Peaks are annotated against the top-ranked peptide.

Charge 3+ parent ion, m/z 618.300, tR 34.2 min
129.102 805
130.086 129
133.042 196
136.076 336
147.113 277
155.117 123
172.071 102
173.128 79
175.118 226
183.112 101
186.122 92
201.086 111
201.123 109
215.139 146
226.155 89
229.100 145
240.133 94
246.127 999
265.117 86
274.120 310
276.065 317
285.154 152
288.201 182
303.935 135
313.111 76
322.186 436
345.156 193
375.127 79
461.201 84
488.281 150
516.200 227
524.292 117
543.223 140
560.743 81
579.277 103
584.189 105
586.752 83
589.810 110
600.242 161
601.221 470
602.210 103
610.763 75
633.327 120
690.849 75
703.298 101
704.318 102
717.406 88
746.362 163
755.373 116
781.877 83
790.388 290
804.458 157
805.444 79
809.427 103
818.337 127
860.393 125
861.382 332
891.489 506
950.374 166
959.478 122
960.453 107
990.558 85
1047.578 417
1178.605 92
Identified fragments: 133.04 a1, 175.12 y1, 246.13 a2, 274.12 b2, 288.20 y2, 345.16 b3, 488.28 y4, 524.29 y10++, 589.81 y11++, 633.33 y12++, 746.36 y14-NH3++, 781.88 y15-NH3++, 790.39 y15++, 804.46 y7, 891.49 y8, 990.56 y9, 1047.58 y10, 1178.61 y11
Best candidate: C[Carbamidomethyl]LAENSMGVSSTKAELR
Assignment confidence: confident
Alternatives: none found
Mods: carbamidomethylation on C1
Chemical formula: C74H129N23O28S2
Monoisotopic mass: 1851.8819 Da
Backbone bonds with an ion: 11 of 16
Protein: Obscurin (Obscn, A2AAJ9)
Taxon: Mus musculus
Order taken from the database: C1-L2, E4-N5, S11-K13, A14-E15

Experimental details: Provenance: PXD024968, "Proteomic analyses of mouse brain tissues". Sample: Mus musculus. Proteins were proteolysed with trypsin. Peptides were fragmented with HCD and the spectra were recorded on Q Exactive HF.